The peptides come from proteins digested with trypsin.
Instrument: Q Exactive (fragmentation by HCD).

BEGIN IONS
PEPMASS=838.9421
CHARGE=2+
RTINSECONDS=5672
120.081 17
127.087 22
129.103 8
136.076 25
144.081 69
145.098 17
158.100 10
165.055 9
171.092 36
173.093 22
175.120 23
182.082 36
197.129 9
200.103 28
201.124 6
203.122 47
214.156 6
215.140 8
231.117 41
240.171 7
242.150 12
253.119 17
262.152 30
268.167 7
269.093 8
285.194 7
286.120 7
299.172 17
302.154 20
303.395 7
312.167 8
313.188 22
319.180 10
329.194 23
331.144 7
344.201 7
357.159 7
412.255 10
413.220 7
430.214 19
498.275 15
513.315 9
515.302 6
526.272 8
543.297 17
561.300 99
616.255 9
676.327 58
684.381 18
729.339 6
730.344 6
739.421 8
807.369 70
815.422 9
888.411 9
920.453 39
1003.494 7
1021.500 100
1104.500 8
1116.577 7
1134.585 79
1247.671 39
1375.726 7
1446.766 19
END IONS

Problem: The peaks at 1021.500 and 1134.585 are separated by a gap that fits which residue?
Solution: The distance between the peaks is 113.085, which fits the residue mass of leucine or isoleucine (L/I), 113.084.

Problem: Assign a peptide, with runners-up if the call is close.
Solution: {"MVAQLLTLMDGLESR": "99%"}

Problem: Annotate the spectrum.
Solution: 1021.500 [y9], 561.300 [y5], 1134.585 [y10], 807.369 [y7], 676.327 [y6], 203.122 [a2], 231.117 [b2], 1247.671 [y11], 920.453 [y8], 262.152 [y2], 200.103 [internal AQ], 175.120 [y1], 313.188 [internal AQL], 302.154 [b3], 1446.766 [y13], 430.214 [b4], 543.297 [b5], 299.172 [internal VAQ], 242.150 [internal QL], 412.255 [internal VAQL], 197.129 [internal LT-18], 739.421 [b7-18], 526.272 [b5-17], 215.140 [internal LT], 1116.577 [b10], 1375.726 [y12], 1003.494 [y9-18], 515.302 [a5], 214.156 [internal QL-28]

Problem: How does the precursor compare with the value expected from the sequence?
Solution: Theory gives m/z 838.9391; the error is then +3.5 ppm.